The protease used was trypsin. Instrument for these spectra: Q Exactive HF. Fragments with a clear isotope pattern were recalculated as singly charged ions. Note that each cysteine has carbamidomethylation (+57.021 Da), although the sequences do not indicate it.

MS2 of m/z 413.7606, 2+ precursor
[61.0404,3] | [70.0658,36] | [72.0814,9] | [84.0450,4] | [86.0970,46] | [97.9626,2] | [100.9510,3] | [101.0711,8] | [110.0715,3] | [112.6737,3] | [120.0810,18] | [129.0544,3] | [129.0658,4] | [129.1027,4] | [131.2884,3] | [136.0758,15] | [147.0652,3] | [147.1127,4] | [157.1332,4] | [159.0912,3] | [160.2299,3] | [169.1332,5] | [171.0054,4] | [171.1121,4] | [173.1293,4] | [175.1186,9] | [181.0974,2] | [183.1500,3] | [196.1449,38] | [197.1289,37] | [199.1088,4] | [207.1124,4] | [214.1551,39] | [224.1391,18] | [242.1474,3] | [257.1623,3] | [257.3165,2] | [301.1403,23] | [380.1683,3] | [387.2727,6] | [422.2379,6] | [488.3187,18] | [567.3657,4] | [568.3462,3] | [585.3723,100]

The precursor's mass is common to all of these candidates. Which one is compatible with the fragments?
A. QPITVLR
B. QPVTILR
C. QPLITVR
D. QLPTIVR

D, that is, QLPTIVR. Matched b and y ion counts: 3 for A, 1 for B, 2 for C and 5 for D.

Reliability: 95%
Assignments: 70.0658 immonium P; 72.0814 immonium V; 84.0450 immonium Q-NH3; 86.0970 immonium L/I; 101.0711 a1; 171.1121 PT-CO internal; 175.1186 y1; 181.0974 PT-H2O internal; 199.1088 PT internal; 214.1551 a2; 224.1391 b2-H2O; 242.1474 b2; 257.1623 y2-NH3; 387.2727 y3; 422.2379 b4-H2O; 488.3187 y4; 567.3657 y5-H2O; 568.3462 y5-NH3; 585.3723 y5